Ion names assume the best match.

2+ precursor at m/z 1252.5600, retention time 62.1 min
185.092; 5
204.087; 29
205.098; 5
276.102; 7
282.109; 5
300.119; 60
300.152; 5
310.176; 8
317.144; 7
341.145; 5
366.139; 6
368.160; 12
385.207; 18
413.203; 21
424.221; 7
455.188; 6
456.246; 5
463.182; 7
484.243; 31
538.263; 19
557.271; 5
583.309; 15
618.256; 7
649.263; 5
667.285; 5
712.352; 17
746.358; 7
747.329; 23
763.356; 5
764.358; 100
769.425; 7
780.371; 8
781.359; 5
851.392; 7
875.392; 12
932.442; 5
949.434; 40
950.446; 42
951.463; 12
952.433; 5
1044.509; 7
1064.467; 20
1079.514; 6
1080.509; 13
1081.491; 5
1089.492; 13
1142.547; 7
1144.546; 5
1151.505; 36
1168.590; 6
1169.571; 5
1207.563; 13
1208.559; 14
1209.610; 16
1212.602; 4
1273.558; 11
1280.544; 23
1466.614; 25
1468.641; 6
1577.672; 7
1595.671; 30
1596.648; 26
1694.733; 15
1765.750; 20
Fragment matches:
310.176: y2 +YK
424.221: y3 +N
538.263: y4 +N
764.358: y6 +PE
949.434: y8 +GQ
1064.467: y9 +N(+0.98)
1151.505: y10 +S
1280.544: y11 +E
1466.614: y12 +W
1595.671: y13 +E
1694.733: y14 +V
746.358: y6-H2O
747.329: y6-NH3
875.392: y7-NH3
1577.672: y13-H2O
282.109: int. PSD-H2O
300.119: int. PSD
341.145: int. PEN
413.203: int. PSDI
455.188: int. PENN
463.182: int. YPSD
618.256: int. PENNY
950.446: y8 isotope
Possible peptides:
1) FYPSDISVEWESN(+0.98)GQPENNYK | high, 90%
Theoretical neutral mass: 2503.0816 Da
Mass error: +9.5 ppm
Intensity explained: 56%
Backbone bonds with an ion: 11 of 20
Source protein: Immunoglobulin heavy constant gamma 2 (IGHG2, P01859)
Organism: Homo sapiens

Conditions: The sample was sourced from Homo sapiens. Experimental condition: material: serum antibodies; extract: desmoglein affinity-purified (bound) fraction; method: LC-MS/MS, Q Exactive Plus. Peptide fragmentation: HCD.